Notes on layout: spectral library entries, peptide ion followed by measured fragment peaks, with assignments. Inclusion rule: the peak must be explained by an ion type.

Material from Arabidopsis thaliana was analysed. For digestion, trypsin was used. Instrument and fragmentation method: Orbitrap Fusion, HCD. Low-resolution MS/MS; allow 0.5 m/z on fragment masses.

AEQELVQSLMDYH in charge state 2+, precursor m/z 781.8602
  458.43  100 "b4"
  992.65  97 "y8"
  765.55  87 "y6"
  319.24  84 "y2"
  565.30  81 "y4"
  993.61  76 "y8 isotope"
  571.35  70 "b5"
  434.33  60 "y3"
  893.57  55 "y7"
  329.20  54 "b3"
  1105.67  50 "y9"
  201.07  48 "b2"
  670.38  31 "b6"
  1106.56  31 "y9 isotope"
  894.65  30 "y7 isotope"
  875.58  29 "y7-18"
  766.50  28 "y6 isotope"
  678.36  27 "y5"
  553.38  27 "b5-18 or y9^2+"
  312.14  24 "b3-17"
ID confidence: 99%

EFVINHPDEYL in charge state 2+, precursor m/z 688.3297
  249.20  100 "a2"
  1063.67  77 "b9-18"
  277.18  62 "b2"
  1081.68  43 "b9"
  1000.70  41 "y8"
  636.41  40 "y5"
  722.46  39 "b6-18"
  1064.73  38 "b9-18 isotope"
  1099.73  36 "y9"
  887.53  29 "y7"
  295.31  24 "y2"
  1100.93  24 "y9 isotope"
  934.62  23 "b8-18"
  358.19  23 "b3-18"
  1001.64  23 "y8 isotope"
  1226.70  20 "b10-18"
  740.49  20 "b6"
  259.18  20 "b2-18"
  888.49  16 "y7 isotope"
  755.42  15 "y6-18"
  870.46  15 "y7-17"
  376.22  15 "b3"
  869.55  14 "y7-18"
  773.55  14 "y6"
  1227.73  14 "b10-18 isotope"
ID confidence: 99%

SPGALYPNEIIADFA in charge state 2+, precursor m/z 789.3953
  929.54  100 "b9"
  1042.69  92 "b10"
  930.66  63 "b9 isotope"
  589.40  58 "b6"
  237.21  53 "y2"
  1043.84  52 "b10 isotope"
  426.35  33 "b5"
  590.54  24 "b6 isotope"
  561.37  22 "a6"
  571.39  22 "b6-18"
  912.53  17 "b9-17"
  313.16  16 "b4"
  800.56  16 "b8"
  1025.60  16 "b10-17"
  1024.63  15 "b10-18"
  1341.88  12 "b13"
  334.21  11 "y3-18"
  408.40  10 "b5-18"
ID confidence: 99%